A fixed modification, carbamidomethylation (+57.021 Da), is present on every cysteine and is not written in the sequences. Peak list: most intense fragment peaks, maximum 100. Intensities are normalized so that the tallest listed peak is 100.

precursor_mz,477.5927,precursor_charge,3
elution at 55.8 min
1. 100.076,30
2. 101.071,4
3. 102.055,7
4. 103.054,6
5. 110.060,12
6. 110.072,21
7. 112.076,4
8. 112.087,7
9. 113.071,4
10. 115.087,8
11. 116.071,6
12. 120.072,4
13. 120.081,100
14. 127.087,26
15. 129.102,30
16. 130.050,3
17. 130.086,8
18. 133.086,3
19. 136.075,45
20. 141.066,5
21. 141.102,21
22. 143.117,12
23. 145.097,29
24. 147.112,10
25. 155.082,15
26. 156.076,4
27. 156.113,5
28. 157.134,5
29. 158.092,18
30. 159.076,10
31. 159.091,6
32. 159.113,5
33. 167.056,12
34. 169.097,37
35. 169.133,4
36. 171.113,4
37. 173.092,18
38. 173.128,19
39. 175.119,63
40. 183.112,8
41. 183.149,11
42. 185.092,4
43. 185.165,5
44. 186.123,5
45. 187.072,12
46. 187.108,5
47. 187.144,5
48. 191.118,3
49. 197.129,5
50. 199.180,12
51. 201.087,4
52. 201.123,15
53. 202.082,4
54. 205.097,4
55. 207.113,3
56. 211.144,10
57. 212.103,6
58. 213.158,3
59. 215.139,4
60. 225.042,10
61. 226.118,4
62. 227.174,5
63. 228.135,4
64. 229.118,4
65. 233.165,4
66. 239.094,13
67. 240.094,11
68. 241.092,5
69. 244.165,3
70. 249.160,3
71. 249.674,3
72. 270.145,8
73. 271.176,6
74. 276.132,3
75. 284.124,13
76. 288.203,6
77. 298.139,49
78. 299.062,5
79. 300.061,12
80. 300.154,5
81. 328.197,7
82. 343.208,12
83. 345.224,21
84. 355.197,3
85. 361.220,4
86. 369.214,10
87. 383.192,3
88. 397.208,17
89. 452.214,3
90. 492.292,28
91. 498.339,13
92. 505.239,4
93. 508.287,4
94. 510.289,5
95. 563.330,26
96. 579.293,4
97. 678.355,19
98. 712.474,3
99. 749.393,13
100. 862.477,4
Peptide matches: {"ATPAEVLAN(+0.98)AFGLR": "99%"}
Modified residues: deamidation on N9; Formula: C64H103N17O20; Calculated mass: 1429.7565 Da; Share of listed intensity explained: 42%; Backbone bonds with an ion: 10 of 13
Annotated peaks: y1 at 175.119; y2 at 288.203; y3 at 345.224; y4 at 492.292; y5 at 563.330; y6 at 678.355; y7 at 749.393; y8 at 862.477; b2 at 173.092; b3 at 270.145; y1-NH3 at 158.092; y2-NH3 at 271.176; y3-NH3 at 328.197; b2-H2O at 155.082; b5-H2O at 452.214; a2 at 145.097; int AFG at 276.132; int PAE at 298.139; int AEV at 300.154; int PAEV at 397.208; int PAEVL at 510.289; Imm-E at 102.055; Imm-R-NH3 at 112.087; Imm-F at 120.081

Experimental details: Protein cleavage by trypsin. The fragments were produced by HCD.